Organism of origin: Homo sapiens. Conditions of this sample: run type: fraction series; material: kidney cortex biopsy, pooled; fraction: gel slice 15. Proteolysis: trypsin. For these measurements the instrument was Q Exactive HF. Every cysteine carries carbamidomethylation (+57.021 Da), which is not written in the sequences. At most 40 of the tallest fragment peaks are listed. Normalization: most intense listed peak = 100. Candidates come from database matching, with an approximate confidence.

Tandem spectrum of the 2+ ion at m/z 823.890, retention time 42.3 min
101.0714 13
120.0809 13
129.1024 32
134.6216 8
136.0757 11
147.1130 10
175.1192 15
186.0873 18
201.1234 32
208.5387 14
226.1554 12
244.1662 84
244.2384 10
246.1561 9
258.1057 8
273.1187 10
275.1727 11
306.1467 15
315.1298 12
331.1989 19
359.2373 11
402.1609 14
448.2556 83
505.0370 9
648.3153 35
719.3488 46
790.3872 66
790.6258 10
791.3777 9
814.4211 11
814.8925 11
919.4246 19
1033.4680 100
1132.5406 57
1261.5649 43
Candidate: no reliable match
Neutral mass: 1645.765 Da